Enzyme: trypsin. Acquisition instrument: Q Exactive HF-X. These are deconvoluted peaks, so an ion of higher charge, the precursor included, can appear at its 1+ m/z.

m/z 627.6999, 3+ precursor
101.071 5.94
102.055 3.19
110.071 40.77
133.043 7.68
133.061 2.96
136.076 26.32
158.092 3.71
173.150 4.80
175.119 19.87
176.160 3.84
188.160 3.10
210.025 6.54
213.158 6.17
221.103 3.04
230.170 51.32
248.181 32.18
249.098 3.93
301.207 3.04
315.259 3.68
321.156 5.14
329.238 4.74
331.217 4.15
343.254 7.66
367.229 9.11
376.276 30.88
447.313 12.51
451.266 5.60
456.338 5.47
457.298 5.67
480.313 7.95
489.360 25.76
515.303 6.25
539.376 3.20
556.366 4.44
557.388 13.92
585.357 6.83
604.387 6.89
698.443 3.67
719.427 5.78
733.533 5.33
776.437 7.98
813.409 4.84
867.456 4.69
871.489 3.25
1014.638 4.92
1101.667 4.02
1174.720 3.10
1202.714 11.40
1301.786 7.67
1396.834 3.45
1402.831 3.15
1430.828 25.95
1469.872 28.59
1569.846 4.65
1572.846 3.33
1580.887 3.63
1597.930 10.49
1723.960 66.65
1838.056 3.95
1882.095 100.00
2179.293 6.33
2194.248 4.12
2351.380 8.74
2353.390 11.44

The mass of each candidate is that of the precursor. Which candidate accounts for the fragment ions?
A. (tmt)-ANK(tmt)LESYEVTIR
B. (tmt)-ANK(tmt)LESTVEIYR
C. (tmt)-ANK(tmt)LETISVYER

B, namely (tmt)-ANK(tmt)LESTVEIYR. In terms of matched b and y ions, the counts are 6 for A, 10 for B and 5 for C.

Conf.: near certain, 99%
Ions assigned: 102.055 imm(E) | 136.076 imm(Y) | 158.092 y1-NH3 | 175.119 y1 | 230.170 tag ion | 301.207 b1 | 321.156 y2-NH3 | 451.266 y3 | 867.456 y7 | 1014.638 b5 | 1101.667 b6 | 1174.720 a7 | 1202.714 b7 | 1301.786 b8 | 1402.831 a9 | 1430.828 b9 | 1580.887 y11